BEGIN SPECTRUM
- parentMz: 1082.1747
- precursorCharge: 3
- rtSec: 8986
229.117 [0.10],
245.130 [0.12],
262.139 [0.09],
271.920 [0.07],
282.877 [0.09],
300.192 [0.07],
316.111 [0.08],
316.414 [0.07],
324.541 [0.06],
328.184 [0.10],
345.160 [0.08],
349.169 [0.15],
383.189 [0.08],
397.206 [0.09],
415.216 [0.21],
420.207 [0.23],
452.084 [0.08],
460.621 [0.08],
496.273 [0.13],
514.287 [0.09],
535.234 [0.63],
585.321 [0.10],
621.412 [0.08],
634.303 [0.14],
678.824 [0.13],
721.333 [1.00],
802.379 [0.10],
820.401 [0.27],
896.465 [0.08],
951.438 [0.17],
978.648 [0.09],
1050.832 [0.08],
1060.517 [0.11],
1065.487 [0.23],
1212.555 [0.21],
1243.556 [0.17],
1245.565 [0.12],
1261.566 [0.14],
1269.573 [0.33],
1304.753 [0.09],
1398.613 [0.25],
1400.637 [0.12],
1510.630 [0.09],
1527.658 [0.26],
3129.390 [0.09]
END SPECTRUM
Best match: SVLDVAC(cam)GTGVDSIMLVEEGFNMVSVDASDK
Assignment confidence: almost certain
Next best: none
Mods: carbamidomethylation on C7; Explained intensity: 79%; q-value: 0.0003; From protein: Glycine N-methyltransferase (GNMT, A0A671WPK4); Protein positions: 61-91; Order not shown by the fragments: S1-L3, C7-G8, T9-S13, I14-V17, D30-K31
Marked peaks: 262.139 [y2], 349.169 [y3], 420.207 [y4], 535.234 [y5], 634.303 [y6], 721.333 [y7], 820.401 [y8], 951.438 [y9], 1065.487 [y10], 1212.555 [y11], 1269.573 [y12], 1398.613 [y13], 1527.658 [y14], 300.192 [b3], 415.216 [b4], 514.287 [b5], 585.321 [b6], 802.379 [b8], 1261.566 [b13], 1510.630 [y14-NH3], 397.206 [b4-H2O], 496.273 [b5-H2O], 1243.556 [b13-H2O], 229.117 [int(LD)], 245.130 [int(IM)], 316.111 [int(EEG)], 328.184 [int(VLD)], 345.160 [int(NMV)]

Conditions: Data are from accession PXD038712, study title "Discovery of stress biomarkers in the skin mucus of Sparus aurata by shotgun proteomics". Derived from Sparus aurata. The sample: material: skin mucus; treatment: hypoxia. Proteolytic enzyme: trypsin. MS instrument: Q Exactive.